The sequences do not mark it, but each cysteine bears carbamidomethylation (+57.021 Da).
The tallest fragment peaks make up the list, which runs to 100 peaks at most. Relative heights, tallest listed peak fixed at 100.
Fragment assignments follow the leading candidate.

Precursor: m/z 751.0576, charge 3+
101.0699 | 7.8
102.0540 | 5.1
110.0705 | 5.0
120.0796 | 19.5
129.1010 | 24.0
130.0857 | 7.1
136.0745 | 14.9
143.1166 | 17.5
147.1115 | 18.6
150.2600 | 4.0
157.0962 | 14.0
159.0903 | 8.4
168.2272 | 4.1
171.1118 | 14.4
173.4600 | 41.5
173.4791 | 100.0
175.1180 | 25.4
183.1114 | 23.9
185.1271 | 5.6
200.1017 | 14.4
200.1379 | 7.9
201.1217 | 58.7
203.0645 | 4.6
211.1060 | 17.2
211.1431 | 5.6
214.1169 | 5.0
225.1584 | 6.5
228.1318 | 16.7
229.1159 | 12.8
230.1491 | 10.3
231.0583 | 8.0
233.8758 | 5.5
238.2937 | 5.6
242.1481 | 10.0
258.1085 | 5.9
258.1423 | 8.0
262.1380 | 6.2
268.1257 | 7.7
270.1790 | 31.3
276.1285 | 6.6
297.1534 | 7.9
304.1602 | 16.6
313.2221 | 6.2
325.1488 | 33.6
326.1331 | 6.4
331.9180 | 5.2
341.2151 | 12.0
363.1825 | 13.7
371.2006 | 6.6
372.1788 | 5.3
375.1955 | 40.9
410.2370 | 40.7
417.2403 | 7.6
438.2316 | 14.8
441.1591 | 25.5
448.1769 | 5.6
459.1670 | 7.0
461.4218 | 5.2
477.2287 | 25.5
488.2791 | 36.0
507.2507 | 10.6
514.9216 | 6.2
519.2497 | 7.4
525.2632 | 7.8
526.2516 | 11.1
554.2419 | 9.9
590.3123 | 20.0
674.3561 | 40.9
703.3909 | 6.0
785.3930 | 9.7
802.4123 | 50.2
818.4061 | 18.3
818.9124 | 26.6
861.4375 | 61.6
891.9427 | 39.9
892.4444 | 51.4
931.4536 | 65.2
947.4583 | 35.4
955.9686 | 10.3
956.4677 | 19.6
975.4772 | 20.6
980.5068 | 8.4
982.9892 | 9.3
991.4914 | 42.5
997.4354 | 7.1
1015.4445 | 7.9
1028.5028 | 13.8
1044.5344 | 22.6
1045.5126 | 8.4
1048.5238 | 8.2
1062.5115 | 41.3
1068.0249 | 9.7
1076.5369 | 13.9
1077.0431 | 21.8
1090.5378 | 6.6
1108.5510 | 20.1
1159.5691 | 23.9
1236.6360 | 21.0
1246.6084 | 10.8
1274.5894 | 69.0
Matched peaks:
ion	m/z
imm(Q)	101.0699
imm(E)	102.0540
imm(F)	120.0796
a2	129.1010
y1-NH3	130.0857
y1	147.1115
b2	157.0962
int(GLA)	242.1481
y2	262.1380
b3	270.1790
a4	313.2221
b4	341.2151
y3	363.1825
int(FGEN)	448.1769
y4	477.2287
y5	590.3123
y6	703.3909
b8	802.4123
y14²⁺	818.4061
y14²⁺ 13C	818.9124
y15²⁺	891.9427
y15²⁺ 13C	892.4444
y16-NH3²⁺	947.4583
y16²⁺	955.9686
y16²⁺ 13C	956.4677
y17-NH3²⁺	982.9892
y17²⁺	991.4914
y19-NH3²⁺	1068.0249
y19²⁺	1076.5369
y19²⁺ 13C	1077.0431
y9-H2O	1090.5378
y9	1108.5510
y10	1236.6360
Best candidate: VGLAQFGENVKEEFLLNTDK (confidence 0.99)
Mods: none | Calculated monoisotopic mass: 2250.1532 Da | Explained intensity: 34% | Backbone bonds with an ion: 15 of 19 | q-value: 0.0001 | Precursor neutral mass: 2250.151 Da | Stretches of unproven order: G7-E8, N9-V10, E12-F14
Looks chimeric with: EVDDLEQWIAER/2 at m/z 751.86, with y1 175.1180, b2 229.1159, y2 304.1602, y3 375.1955, b4 459.1670, y4 488.2791, y5 674.3561, y7 931.4536, y8 1044.5344, y9 1159.5691, y10 1274.5894

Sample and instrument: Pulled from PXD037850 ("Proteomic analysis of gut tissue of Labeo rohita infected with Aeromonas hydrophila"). Sample source (organism): Labeo rohita. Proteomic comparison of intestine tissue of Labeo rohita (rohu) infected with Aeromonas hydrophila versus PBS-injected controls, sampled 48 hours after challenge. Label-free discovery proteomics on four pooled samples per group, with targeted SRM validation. Sample details: material: intestine tissue; treatment: vehicle (PBS injection); time: 48 hours post infection. The peptides come from proteins digested with trypsin. Run on Orbitrap Fusion, fragmented with HCD.